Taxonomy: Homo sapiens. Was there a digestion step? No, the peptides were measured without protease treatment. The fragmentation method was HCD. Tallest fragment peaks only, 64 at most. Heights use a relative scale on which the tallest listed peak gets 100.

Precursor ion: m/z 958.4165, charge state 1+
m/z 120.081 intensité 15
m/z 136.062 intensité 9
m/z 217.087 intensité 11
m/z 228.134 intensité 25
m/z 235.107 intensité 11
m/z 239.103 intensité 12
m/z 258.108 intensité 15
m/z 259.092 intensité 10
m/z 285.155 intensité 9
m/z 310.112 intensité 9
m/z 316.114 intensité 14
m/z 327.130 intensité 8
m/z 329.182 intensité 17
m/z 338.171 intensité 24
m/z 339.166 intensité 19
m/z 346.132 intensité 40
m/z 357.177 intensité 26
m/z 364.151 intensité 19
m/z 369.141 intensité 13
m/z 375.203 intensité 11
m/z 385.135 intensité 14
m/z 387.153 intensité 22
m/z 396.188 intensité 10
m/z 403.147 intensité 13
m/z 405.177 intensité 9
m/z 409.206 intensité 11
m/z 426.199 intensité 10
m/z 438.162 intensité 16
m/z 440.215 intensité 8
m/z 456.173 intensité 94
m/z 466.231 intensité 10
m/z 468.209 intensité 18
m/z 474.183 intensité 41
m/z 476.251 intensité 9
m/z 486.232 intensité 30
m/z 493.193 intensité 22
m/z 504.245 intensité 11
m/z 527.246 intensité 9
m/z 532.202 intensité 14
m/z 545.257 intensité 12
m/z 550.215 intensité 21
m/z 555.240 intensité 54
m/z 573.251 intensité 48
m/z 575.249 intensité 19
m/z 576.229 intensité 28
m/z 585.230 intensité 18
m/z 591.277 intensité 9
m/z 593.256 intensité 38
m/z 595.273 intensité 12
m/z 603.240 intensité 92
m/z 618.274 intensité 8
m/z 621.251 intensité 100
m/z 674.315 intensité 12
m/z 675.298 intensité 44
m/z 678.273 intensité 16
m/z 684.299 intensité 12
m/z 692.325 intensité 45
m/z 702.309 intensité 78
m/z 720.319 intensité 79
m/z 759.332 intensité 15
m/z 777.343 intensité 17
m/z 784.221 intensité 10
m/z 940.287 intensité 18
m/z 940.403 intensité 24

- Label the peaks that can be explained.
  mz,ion
239.10,y2
338.17,y3
409.21,y4
466.23,y5
595.27,y6
235.11,b2
364.15,b3
493.19,b4
550.22,b5
621.25,b6
720.32,b7
777.34,b8
532.20,b5-H2O
603.24,b6-H2O
702.31,b7-H2O
759.33,b8-H2O
593.26,a6
692.33,a7
940.40,parent-H2O
228.13,internal GAV
258.11,internal EGA
285.16,internal GAVG
316.11,internal EEG
357.18,internal EGAV
387.15,internal EEGA
403.15,internal SEEG
120.08,imm. F

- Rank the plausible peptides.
  FSEEGAVGY
ID confidence: 99%

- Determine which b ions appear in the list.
  b2, b3, b4, b5, b6, b7 and b8.